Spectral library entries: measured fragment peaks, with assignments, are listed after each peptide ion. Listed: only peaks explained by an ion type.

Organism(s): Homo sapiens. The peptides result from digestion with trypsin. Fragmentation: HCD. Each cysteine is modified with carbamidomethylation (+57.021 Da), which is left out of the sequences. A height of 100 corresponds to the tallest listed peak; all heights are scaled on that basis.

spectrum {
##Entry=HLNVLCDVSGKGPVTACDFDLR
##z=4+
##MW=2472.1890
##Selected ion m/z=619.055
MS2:
110.072:37 <H immonium>
120.081:28 <F immonium>
127.087:9 <int(GP-28)>
133.043:34 <C(cam) immonium>
145.097:6 <int(TA-28)>
155.082:11 <int(GP)>
158.093:6 <y1-17>
173.093:5 <int(TA)>
175.119:28 <y1>
183.113:5 <int(VT-18)>
186.124:12 <int(GK)>
187.108:12 <int(VS)>
200.140:5 <int(LN-28)>
201.124:14 <int(VT)>
214.118:5 <int(NV)>
223.156:19 <a2>
228.134:6 <int(LN)>
229.118:12 <int(DL)>
251.150:34 <b2>
271.176:7 <y2-17>
273.156:5 <int(SGK)>
276.065:23 <int(CD)>
288.203:100 <y2>
327.203:6 <int(LNV)>
330.179:5 <int(SGKG)>
347.182:21 <b3-18>
365.193:17 <b3>
403.231:8 <y3>
436.267:12 <a4>
464.262:58 <b4>
549.353:6 <a5>
550.297:21 <y4>
577.347:25 <b5>
665.325:23 <y5>
737.378:5 <b6>
825.354:24 <y6>
852.402:21 <b7>
896.391:13 <y7>
951.473:5 <b8>
997.440:10 <y8>
1193.562:6 <y10>
1250.586:11 <y11>
}
Probability correct: 99%

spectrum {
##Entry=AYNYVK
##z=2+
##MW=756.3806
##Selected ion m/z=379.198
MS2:
129.102:11 <y1-18>
130.087:8 <y1-17>
136.076:100 <Y immonium>
147.113:14 <y1>
207.113:63 <a2>
228.170:1 <y2-18>
235.107:7 <b2>
235.145:3 <int(YV-28)>
246.181:19 <y2>
250.119:22 <int(YN-28)>
263.138:1 <int(YV)>
278.114:35 <int(YN)>
349.149:1 <b3>
377.182:16 <int(NYV)>
409.244:12 <y3>
441.177:10 <int(YNY)>
506.262:11 <y4-17>
523.288:45 <y4>
540.247:2 <int(YNYV)>
669.326:3 <y5-17>
686.350:23 <y5>
}
Probability correct: 99%

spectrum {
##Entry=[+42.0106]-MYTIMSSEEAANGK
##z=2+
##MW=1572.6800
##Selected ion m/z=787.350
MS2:
129.102:5 <y1-18>
136.076:40 <Y immonium>
147.113:5 <y1>
187.143:3 <int(TI-28)>
197.129:5 <int(TI-18)>
204.134:6 <y2>
215.139:5 <int(TI)>
237.123:4 <int(YT-28)>
247.107:10 <int(YT-18)>
265.119:5 <int(YT)>
318.176:24 <y3>
337.122:21 <b2>
389.211:7 <y4>
420.157:100 <b3-18>
438.167:34 <b3>
460.250:18 <y5>
533.240:49 <b4-18>
551.256:23 <b4>
718.327:7 <y7>
769.319:8 <b6>
805.372:10 <y8>
892.404:39 <y9>
1023.440:87 <y10>
1136.521:19 <y11>
}
Probability correct: 99%

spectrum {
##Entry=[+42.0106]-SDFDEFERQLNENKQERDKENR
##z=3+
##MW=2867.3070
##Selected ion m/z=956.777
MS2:
102.056:7 <a1>
112.087:15 <R-17 immonium>
120.081:76 <F immonium>
157.109:8 <y1-18>
158.093:8 <y1-17>
175.119:61 <y1>
227.066:21 <b2-18>
235.107:10 <int(DF-28)>
263.102:13 <int(DF)>
272.135:25 <y2-17>
289.162:100 <y2>
378.129:14 <int(DFD)>
392.147:13 <b3>
409.218:17 <y6^2+>
507.175:12 <b4>
529.274:12 <y4-17>
546.300:68 <y4>
644.308:8 <y5-17>
650.329:12 <y10-17^2+>
658.836:27 <y10^2+>
661.324:14 <y5>
780.377:7 <y12^2+>
875.420:49 <y20^3+>
892.441:11 <y14-17^2+>
900.948:11 <y14^2+>
929.443:8 <y7-17>
950.790:19 <precursor-18^3+>
951.109:72 <precursor-17^3+>
1104.519:8 <b17^2+>
1153.510:10 <b18-17^2+>
1162.019:27 <b18^2+>
1226.067:7 <b19^2+>
1281.589:9 <b20-18^2+>
1290.591:14 <b20^2+>
1291.084:25 <b20^2+ isotope>
}
Probability correct: 99%

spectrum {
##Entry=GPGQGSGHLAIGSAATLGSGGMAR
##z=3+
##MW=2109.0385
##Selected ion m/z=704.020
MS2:
101.071:9 <Q immonium>
110.072:26 <H immonium>
127.087:21 <a2>
155.081:20 <b2>
158.092:7 <y1-17>
159.076:9 <int(SA)>
171.113:6 <int(IG)>
173.092:6 <int(AT)>
175.119:31 <y1>
187.144:16 <int(TL-28)>
198.087:7 <int(GSA-18)>
212.103:6 <b3>
215.139:6 <int(TL)>
216.098:7 <int(GSA)>
229.130:13 <y2-17>
283.141:8 <int(PGQ)>
340.161:7 <b4>
423.198:6 <b10-17^2+>
431.711:7 <b10^2+>
452.225:6 <y10-17^2+>
491.239:14 <y5>
578.270:21 <y6>
635.292:100 <y7>
678.294:9 <b8>
748.378:31 <y8>
791.379:6 <b9>
849.423:29 <y9>
862.414:12 <b10>
975.501:9 <b11>
}
Probability correct: 99%